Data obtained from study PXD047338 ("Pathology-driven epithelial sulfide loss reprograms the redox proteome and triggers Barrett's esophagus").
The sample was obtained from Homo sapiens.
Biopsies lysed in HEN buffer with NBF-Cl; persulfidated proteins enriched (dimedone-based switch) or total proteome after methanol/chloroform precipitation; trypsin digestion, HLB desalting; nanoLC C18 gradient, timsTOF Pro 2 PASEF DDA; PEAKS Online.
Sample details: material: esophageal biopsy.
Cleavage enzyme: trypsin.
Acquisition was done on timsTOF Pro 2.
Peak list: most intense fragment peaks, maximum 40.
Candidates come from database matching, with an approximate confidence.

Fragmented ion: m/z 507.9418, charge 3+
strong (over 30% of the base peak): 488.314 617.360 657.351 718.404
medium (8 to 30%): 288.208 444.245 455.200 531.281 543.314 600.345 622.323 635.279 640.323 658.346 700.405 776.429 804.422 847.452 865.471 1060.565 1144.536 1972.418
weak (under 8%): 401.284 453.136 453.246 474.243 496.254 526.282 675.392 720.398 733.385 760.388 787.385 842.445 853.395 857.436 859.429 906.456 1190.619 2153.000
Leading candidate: KSVEVNFTESLLR
Probability: 0.99
Modifications: none | Molecular formula: C67H112N18O22 | Error: -10.7 ppm | Explained intensity: 74% | Backbone bonds with an ion: 8 of 12
Peak annotations: 288.208 = y2 | 401.284 = y3 | 444.245 = b4 | 453.246 = b8^2 | 488.314 = y4 | 526.282 = b5-NH3 | 531.281 = y9-NH3^2 | 543.314 = b5 | 600.345 = y5-NH3 | 617.360 = y5 | 640.323 = b6-NH3 | 657.351 = b6 | 700.405 = y6-H2O | 718.404 = y6 | 776.429 = a7 | 787.385 = b7-NH3 | 804.422 = b7 | 847.452 = y7-H2O | 865.471 = y7 | 1060.565 = y9-H2O | 1190.619 = y10-NH3